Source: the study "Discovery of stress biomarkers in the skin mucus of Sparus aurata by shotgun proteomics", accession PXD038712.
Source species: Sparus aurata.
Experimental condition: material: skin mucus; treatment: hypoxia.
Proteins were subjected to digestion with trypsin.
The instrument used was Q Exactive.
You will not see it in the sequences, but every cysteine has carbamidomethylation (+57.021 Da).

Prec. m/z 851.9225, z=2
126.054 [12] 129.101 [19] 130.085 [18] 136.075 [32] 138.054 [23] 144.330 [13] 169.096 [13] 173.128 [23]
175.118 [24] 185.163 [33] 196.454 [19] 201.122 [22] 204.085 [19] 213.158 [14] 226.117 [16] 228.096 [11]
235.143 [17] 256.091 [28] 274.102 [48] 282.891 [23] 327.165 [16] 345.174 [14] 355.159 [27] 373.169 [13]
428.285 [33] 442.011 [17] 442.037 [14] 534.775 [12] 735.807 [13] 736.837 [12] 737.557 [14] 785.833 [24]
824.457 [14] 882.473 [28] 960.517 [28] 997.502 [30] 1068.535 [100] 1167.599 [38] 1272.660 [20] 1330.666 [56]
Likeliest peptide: GDTVYVADTENHLIR
How sure: 99%
Modified residues: none; Formula: C73H115N21O26; Calculated monoisotopic mass: 1701.8322 Da; Explained intensity: 52%; Bond coverage: 7 of 14; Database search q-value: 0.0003; Source protein: NHL repeat-containing protein 2 (NHLRC2, A0A671X1Z6); Location: 283-297; Neutral mass: 1701.830 Da
Matched peaks: 1068.535 [y9]; 1330.666 [y11]; 274.102 [b3]; 1167.599 [y10]; 136.075 [Y immonium]; 997.502 [y8]; 256.091 [b3-H2O]; 882.473 [y7]; 355.159 [b4-H2O]; 175.118 [y1]; 173.128 [internal TV-CO]; 201.122 [internal TV]; 345.174 [a4]; 373.169 [b4]; 534.775 [y9(2+)]